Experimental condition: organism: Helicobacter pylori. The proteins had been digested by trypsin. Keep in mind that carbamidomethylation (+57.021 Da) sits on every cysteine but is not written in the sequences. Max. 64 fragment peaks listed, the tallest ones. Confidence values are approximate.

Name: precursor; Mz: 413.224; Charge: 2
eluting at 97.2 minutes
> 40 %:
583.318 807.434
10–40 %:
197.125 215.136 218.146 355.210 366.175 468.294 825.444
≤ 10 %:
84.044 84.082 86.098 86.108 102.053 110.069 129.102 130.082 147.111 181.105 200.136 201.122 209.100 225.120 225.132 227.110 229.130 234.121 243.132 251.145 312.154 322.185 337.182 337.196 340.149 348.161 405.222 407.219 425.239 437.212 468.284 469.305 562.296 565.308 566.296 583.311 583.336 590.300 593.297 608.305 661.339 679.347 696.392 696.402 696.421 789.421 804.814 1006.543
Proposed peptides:
* ELDIHAK | 0.99
Calculated mass: 824.4392 Da
Matched intensity: 54%
Backbone bonds with an ion: 6 of 6
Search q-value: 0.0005
Neutral mass: 824.433 Da
Stretches of unproven order: none
Marked peaks: imm E-H2O at 84.04, imm L/I at 86.10, a1+ at 102.05, imm H at 110.07, y1-H2O+ at 129.10, y1+ at 147.11, y2-NH3+ at 201.12, a2+ at 215.14, y2+ at 218.15, b2-H2O+ at 225.12, b2+ at 243.13, internal-IHA at 322.19, y3-H2O+ at 337.20, b3-H2O+ at 340.15, y3+ at 355.21, internal-DIH at 366.18, internal-DIHA at 437.21, y4+ at 468.29, y5-H2O+ at 565.31, y5-NH3+ at 566.30, y5+ at 583.32, b5-H2O+ at 590.30, b5+ at 608.31, b6-H2O+ at 661.34, b6+ at 679.35, y6+ at 696.40, parent+ at 825.44